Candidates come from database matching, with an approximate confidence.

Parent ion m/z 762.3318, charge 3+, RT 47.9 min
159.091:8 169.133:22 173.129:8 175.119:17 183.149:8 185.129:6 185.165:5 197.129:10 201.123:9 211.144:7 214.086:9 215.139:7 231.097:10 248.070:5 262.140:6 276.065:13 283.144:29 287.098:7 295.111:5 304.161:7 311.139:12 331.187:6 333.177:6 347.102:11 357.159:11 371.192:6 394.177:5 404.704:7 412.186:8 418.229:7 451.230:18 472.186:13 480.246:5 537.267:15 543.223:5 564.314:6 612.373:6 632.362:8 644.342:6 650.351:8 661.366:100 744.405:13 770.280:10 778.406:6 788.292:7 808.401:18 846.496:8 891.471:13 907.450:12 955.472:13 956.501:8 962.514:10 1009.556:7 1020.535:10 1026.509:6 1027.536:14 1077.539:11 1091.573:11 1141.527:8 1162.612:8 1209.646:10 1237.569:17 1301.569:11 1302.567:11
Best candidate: FYTESC(cam)PVC(cam)DAFM(ox)PIFER (0.99)
Mods: carbamidomethylation on C6, carbamidomethylation on C9 and oxidation on M13 | Formula: C102H145N23O31S3 | Precursor mass error: +4.2 ppm | Backbone bonds with an ion: 13 of 17 | Source protein: Thioredoxin reductase (Cthe_1946, A3DGT5) | Location: 28-45 | Taxon: Acetivibrio thermocellus | Measured neutral mass: 2283.974 Da | Order not shown by the fragments: F1-Y2, E4-C6, P7-V8
Peak assignments: 175.119 = y1, 304.161 = y2, 451.230 = y3, 564.314 = y4, 661.366 = y5, 331.187 = y5(2+), 808.401 = y6, 404.704 = y6(2+), 955.472 = y7, 1026.509 = y8, 1141.527 = y9, 1301.569 = y10, 311.139 = b2, 412.186 = b3, 788.292 = b6, 644.342 = y5-NH3, 744.405 = y6-CH4SO, 891.471 = y7-CH4SO, 962.514 = y8-CH4SO, 1077.539 = y9-CH4SO, 1237.569 = y10-CH4SO, 394.177 = b3-H2O, 770.280 = b6-H2O, 283.144 = a2, 169.133 = int(PV-CO), 183.149 = int(PI-CO), 197.129 = int(PV), 211.144 = int(PI), 231.097 = int(TE), 248.070 = int(SC(cam)), 276.065 = int(C(cam)D), 295.111 = int(FM(ox)), 347.102 = int(C(cam)DA), 357.159 = int(C(cam)PV), 472.186 = int(PVC(cam)D), 543.223 = int(PVC(cam)DA), 1302.567 = y10+i

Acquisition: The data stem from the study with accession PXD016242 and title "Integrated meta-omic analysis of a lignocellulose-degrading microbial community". Experimental condition: organism: SEM1b microbial consortium (Ruminiclostridium thermocellum, Coprothermobacter proteolyticus, Methanothermobacter thermautotrophicus and others); material: cells from culture; medium: spruce cellulose medium; time: 38 h. Digestion of the proteins employed trypsin. Note that the data were acquired on Q Exactive with HCD fragmentation.